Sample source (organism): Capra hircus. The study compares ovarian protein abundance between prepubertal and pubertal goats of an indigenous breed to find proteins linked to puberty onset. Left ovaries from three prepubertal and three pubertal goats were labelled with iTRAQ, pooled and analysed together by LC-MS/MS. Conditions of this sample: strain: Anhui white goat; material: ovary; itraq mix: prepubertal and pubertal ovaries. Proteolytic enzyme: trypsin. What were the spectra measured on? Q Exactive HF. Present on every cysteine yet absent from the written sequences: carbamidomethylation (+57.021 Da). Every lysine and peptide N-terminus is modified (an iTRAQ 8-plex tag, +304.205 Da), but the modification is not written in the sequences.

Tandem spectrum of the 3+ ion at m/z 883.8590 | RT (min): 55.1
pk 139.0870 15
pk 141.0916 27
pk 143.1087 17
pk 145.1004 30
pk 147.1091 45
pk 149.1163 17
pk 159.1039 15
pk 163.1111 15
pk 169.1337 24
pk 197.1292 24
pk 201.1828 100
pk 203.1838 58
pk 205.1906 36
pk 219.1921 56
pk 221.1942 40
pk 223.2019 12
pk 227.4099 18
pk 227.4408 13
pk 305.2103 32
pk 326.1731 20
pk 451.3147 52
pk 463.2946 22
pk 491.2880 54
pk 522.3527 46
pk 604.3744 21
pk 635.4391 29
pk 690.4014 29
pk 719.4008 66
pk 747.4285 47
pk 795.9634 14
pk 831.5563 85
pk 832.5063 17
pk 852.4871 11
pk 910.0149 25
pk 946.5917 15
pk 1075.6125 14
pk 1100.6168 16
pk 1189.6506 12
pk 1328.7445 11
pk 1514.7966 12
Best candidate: WLDLKDNPLDPVLAK
Match probability: 99%
Elemental formula: C102[13C]21H201N28[15N]3O32
Theoretical neutral mass: 2648.5670 Da
Intensity explained: 49%
Backbone bonds with an ion: 11 of 14
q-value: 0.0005
Source protein: Leucine-rich repeat-containing protein 59 (LRRC59, A0A452DVV9)
Residues: 112-126
Fragment ions:
pk 139.0870 15 = ?
pk 141.0916 27 = ?
pk 143.1087 17 = ?
pk 145.1004 30 = ?
pk 147.1091 45 = ?
pk 149.1163 17 = ?
pk 159.1039 15 = ?
pk 163.1111 15 = ?
pk 169.1337 24 = internal PV-CO
pk 197.1292 24 = internal PV
pk 201.1828 100 = ?
pk 203.1838 58 = ?
pk 205.1906 36 = ?
pk 219.1921 56 = ?
pk 221.1942 40 = ?
pk 223.2019 12 = ?
pk 227.4099 18 = ?
pk 227.4408 13 = ?
pk 305.2103 32 = tag ion
pk 326.1731 20 = ?
pk 451.3147 52 = y1
pk 463.2946 22 = a1
pk 491.2880 54 = b1
pk 522.3527 46 = y2
pk 604.3744 21 = b2
pk 635.4391 29 = y3
pk 690.4014 29 = b6++
pk 719.4008 66 = b3
pk 747.4285 47 = b7++
pk 795.9634 14 = b8++
pk 831.5563 85 = y5
pk 832.5063 17 = ?
pk 852.4871 11 = b9++
pk 910.0149 25 = b10++
pk 946.5917 15 = y6
pk 1075.6125 14 = ?
pk 1100.6168 16 = ?
pk 1189.6506 12 = ?
pk 1328.7445 11 = ?
pk 1514.7966 12 = ?